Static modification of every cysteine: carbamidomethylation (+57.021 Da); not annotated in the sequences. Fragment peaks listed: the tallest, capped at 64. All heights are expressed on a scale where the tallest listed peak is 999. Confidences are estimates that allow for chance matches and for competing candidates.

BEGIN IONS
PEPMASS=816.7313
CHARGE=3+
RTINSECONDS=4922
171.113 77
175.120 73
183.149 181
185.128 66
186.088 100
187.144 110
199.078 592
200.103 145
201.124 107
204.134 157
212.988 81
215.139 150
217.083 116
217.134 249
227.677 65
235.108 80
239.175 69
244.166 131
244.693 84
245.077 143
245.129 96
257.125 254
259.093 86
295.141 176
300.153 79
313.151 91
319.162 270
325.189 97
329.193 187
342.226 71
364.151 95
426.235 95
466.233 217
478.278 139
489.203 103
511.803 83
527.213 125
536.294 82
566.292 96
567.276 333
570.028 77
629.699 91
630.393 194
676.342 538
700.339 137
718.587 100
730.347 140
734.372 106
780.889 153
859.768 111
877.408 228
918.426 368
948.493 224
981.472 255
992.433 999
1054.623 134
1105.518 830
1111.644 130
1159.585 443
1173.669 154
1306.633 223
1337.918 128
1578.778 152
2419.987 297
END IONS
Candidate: AQGITGENFPQSLIDFYTFDGK
Posterior probability: 0.99
Precursor mass error: +3.1 ppm
Cleavages seen: 11 of 21
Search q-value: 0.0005
From protein: ABC transporter, solute-binding protein (FUT82_11165, A0A0B7GQD9)
Residues: 138-159
Identified fragments: {"200.10": "b2", "204.13": "y2", "257.13": "b3", "295.14": "internal-PQS-H2O", "313.15": "internal-PQS", "319.16": "y3", "364.15": "internal-TFD", "426.24": "internal-PQSL", "466.23": "y4", "527.21": "internal-DFYT", "567.28": "y5", "730.35": "y6", "877.41": "y7", "918.43": "b9", "992.43": "y8", "1105.52": "y9"}

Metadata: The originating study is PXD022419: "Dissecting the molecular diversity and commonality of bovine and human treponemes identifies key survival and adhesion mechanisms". Conditions of this sample: organism: Treponema phagedenis; material: cell pellet. Proteolytic enzyme: trypsin. The instrument in this experiment was Q Exactive.